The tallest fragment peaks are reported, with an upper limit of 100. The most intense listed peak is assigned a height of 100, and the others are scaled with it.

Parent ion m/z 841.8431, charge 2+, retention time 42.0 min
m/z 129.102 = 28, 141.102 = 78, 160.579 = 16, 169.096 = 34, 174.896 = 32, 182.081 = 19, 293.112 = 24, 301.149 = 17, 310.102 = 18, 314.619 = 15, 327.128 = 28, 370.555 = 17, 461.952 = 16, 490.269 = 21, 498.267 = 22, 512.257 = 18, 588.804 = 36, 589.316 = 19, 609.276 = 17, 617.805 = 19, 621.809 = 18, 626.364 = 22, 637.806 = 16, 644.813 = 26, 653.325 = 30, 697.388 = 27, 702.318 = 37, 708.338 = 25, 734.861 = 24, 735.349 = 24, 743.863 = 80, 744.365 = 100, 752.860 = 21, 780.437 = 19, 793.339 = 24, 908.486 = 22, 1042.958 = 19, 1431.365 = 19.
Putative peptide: APSGGKKAT(+79.97)QAS(+79.97)QEY
Probability correct: 0.90
Other contenders: APS(+79.97)GGKKATQAS(+79.97)QEY (confidence 0.10)
Mods: phosphorylation on T9 and phosphorylation on S12
Protein: Histone H2AX (H2AX, P16104)
Species: Homo sapiens
Order taken from the database: A1-P2, S3-K6, T9-E14
Fragment assignments for the leading candidate: a2 = 141.10; b14-H3PO4^2 = 702.32; b2 = 169.10; b8 = 697.39; y2-H2O = 293.11; b7 = 626.36; b6 = 498.27; b10-H3PO4 = 908.49; b11-H3PO4^2 = 490.27; y1 = 182.08; b9-H3PO4 = 780.44; b13-H3PO4^2 = 637.81

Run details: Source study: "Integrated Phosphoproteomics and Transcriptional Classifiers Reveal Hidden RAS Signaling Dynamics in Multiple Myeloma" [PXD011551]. The sample was obtained from Homo sapiens. Recorded for this sample: health: multiple myeloma; strain: AMO-1; extract: phosphopeptide enrichment (Fe3+-IMAC). Protease used: trypsin. Recorded with HCD fragmentation (instrument: Q Exactive Plus).